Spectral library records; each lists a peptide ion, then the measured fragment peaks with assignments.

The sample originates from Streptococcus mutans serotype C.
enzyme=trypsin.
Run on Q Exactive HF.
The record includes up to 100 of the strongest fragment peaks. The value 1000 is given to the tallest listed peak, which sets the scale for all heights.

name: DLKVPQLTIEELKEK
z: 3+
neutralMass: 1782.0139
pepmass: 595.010
mass_to_charge: [125.499, 129.065, 129.102, 130.085, 136.075, 147.112, 157.132, 159.090, 169.095, 174.409, 175.118, 187.088, 187.107, 187.143, 201.086, 201.122, 215.101, 215.137, 216.775, 219.148, 226.118, 229.117, 234.616, 235.106, 240.132, 242.185, 263.101, 274.184, 288.171, 303.681, 306.884, 316.163, 333.190, 339.200, 357.065, 357.212, 404.249, 438.268, 456.279, 480.259, 517.336, 578.268, 646.370, 664.369, 681.388, 775.415, 776.408, 807.167, 855.422, 888.492, 968.506, 989.540, 1096.560, 1102.622, 1147.514]
relInt: [45, 64, 1000, 84, 240, 269, 80, 928, 53, 46, 173, 61, 282, 223, 61, 452, 60, 94, 342, 60, 212, 91, 49, 194, 56, 68, 75, 54, 57, 199, 50, 92, 511, 91, 76, 54, 76, 54, 265, 248, 157, 86, 222, 65, 249, 313, 100, 62, 198, 249, 79, 102, 62, 72, 88]
ion: [null, null, "y1-18", "y1-17", null, "y1", null, null, null, null, null, null, null, null, null, "a2", null, null, null, null, null, "b2", null, null, null, null, null, null, null, null, null, null, null, "b3-18", null, "b3", "y3", "b4-18", "b4", null, "y4", null, "y5", "y11^2+", "b6", "y6", null, null, null, "y7", null, "y8", null, "y9", null]
ID confidence: 0.99

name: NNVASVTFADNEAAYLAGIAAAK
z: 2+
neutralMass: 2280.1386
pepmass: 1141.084
mass_to_charge: [184.072, 195.041, 212.067, 214.118, 216.858, 218.151, 229.093, 283.140, 285.154, 289.188, 300.167, 303.647, 303.689, 311.135, 328.161, 328.201, 354.180, 360.224, 382.170, 397.183, 399.200, 451.190, 468.220, 479.223, 486.231, 496.253, 530.329, 550.258, 567.289, 601.364, 668.334, 714.441, 848.374, 877.508, 948.547, 1019.577, 1262.672, 1263.649, 1377.672, 1378.697, 1448.739, 1449.732, 1595.820, 1597.778, 1696.858, 1698.790, 1795.918, 1882.944, 1883.939, 1954.000]
relInt: [60, 35, 172, 54, 262, 61, 1000, 57, 58, 67, 44, 49, 123, 161, 714, 51, 59, 205, 56, 138, 211, 45, 163, 46, 49, 122, 320, 55, 67, 317, 39, 237, 44, 195, 116, 192, 64, 47, 215, 148, 208, 232, 227, 48, 338, 99, 58, 51, 146, 95]
ion: [null, null, "b2-17", "int NV", null, "y2", "b2", null, "int NVA", "y3", "a3", null, null, "b3-17", "b3", null, null, "y4", "b4-17", null, "b4", null, "b5-18", null, "b5", null, "y6", null, "b6-18", "y7", "b7-18", "y8", null, "y9", "y10", "y11", "y13", null, null, null, "y15", "y15 iso1", "y16", null, "y17", null, "y18", "y19", null, "y20"]
ID confidence: 0.90

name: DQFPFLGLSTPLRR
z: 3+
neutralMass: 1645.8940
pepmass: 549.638
mass_to_charge: [115.050, 115.087, 120.081, 129.065, 129.102, 133.061, 136.076, 143.081, 157.060, 157.133, 169.133, 175.119, 183.112, 183.150, 184.071, 198.087, 199.072, 200.140, 201.123, 202.082, 207.113, 209.055, 210.040, 211.143, 214.120, 216.033, 216.097, 217.133, 219.148, 226.082, 227.065, 228.133, 229.118, 233.163, 235.107, 244.092, 245.128, 261.161, 263.102, 269.095, 271.104, 286.117, 300.154, 303.685, 304.129, 304.161, 328.130, 334.138, 346.139, 358.214, 371.192, 376.185, 391.161, 392.197, 393.687, 405.176, 415.236, 433.203, 450.272, 473.241, 506.815, 516.256, 518.259, 524.333, 541.361, 561.297, 565.793, 580.353, 606.864, 619.867, 620.363, 628.876, 639.328, 675.342, 680.903, 682.843, 683.353, 693.403, 702.411, 712.408, 726.355, 729.439, 743.443, 787.353, 804.380, 838.511, 855.511, 882.515, 899.535, 917.468, 995.591, 1003.591, 1012.623, 1014.483, 1031.510, 1082.624, 1100.641, 1130.572, 1229.691, 1277.640]
relInt: [18, 109, 556, 25, 87, 394, 23, 66, 19, 46, 44, 245, 14, 17, 18, 14, 15, 25, 22, 47, 53, 62, 19, 20, 14, 116, 54, 181, 61, 85, 166, 45, 50, 25, 146, 566, 219, 18, 72, 14, 24, 41, 17, 63, 21, 84, 14, 52, 46, 25, 20, 50, 41, 18, 14, 55, 15, 52, 85, 15, 108, 58, 55, 24, 16, 21, 62, 120, 41, 18, 58, 1000, 51, 95, 15, 15, 15, 47, 369, 59, 17, 24, 17, 14, 159, 18, 17, 108, 56, 82, 63, 16, 23, 72, 211, 48, 18, 74, 17, 19]
ion: [null, null, "immonium F", null, null, null, null, null, null, null, null, "y1", "int LS-18", "int PL-28", null, null, null, null, "int LS", null, null, null, null, "int PL", null, null, "a2", "int FP-28", null, "b2-18", "b2-17", null, null, "int FL-28", null, "b2", "int FP", "int FL", null, null, null, null, null, null, null, null, null, null, null, "int PFL", null, null, "b3", "int FPF", null, null, "int PFLG", null, "y8^2+", null, "y9^2+", null, null, "y4-17", "y4", null, null, "y10^2+", null, "y11-18^2+", "y11-17^2+", "y11^2+", null, null, null, null, null, "y12-18^2+", "y12^2+", "y6-17", null, "y6", null, null, null, null, null, "y8-17", "y8", null, "y9-17", null, "y9", null, null, null, null, null, null, null]
ID confidence: 0.99

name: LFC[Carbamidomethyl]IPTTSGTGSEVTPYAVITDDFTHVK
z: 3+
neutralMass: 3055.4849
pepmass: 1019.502
mass_to_charge: [217.174, 233.127, 233.165, 246.124, 261.125, 261.159, 303.680, 330.180, 332.162, 383.238, 415.267, 421.188, 422.197, 443.265, 484.285, 534.273, 631.352, 746.375, 861.409, 917.411, 962.448, 963.464, 1000.445, 1075.527, 1174.591, 1245.636, 1262.625, 1359.631, 1505.758, 1606.804]
relInt: [652, 129, 160, 102, 123, 195, 527, 866, 136, 99, 179, 1000, 93, 166, 166, 101, 455, 329, 112, 143, 498, 158, 150, 545, 337, 175, 301, 111, 889, 177]
ion: [null, null, "a2", null, null, "b2", null, null, null, "y3", null, "b3", "y7-18^2+", null, "y4", "b4", "y5", "y6", "y7", null, "y8", null, null, "y9", "y10", "y11", null, null, "y13", "y14"]
ID confidence: 0.99

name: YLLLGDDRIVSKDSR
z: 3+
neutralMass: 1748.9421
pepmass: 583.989
mass_to_charge: [129.102, 130.086, 136.076, 143.118, 147.113, 159.092, 171.113, 175.119, 183.150, 185.165, 186.088, 199.181, 200.103, 201.123, 212.103, 213.161, 217.336, 217.360, 226.120, 229.118, 234.145, 237.124, 244.132, 249.160, 257.125, 262.151, 270.182, 275.209, 277.155, 303.678, 342.202, 345.223, 390.239, 480.784, 492.256, 538.297, 560.347, 592.309, 624.321, 631.377, 680.862, 702.416, 703.318, 720.365, 729.379, 731.391, 733.342, 737.404, 769.896, 793.945, 808.392, 808.879, 814.441, 922.493, 986.483, 1023.555, 1037.547, 1099.562, 1154.583, 1212.649]
relInt: [635, 109, 1000, 38, 112, 47, 33, 156, 66, 419, 46, 133, 48, 50, 45, 134, 223, 69, 32, 64, 42, 36, 45, 800, 44, 971, 104, 61, 448, 167, 51, 34, 143, 126, 115, 321, 37, 36, 244, 56, 444, 39, 44, 65, 45, 40, 41, 787, 54, 170, 55, 43, 57, 165, 156, 193, 90, 159, 145, 250]
ion: [null, null, "immonium Y", "int LG-28", null, null, "int LG", "y1", null, null, null, null, null, null, null, null, null, null, null, null, null, null, "y4-18^2+", "a2", null, "y2", null, null, "b2", null, null, null, "b3", "y8^2+", null, "y9^2+", "b5", "y5", "y11^2+", null, "y12^2+", null, null, null, null, null, null, "y13^2+", null, "y14^2+", null, null, null, null, null, null, null, null, null, null]
ID confidence: 0.99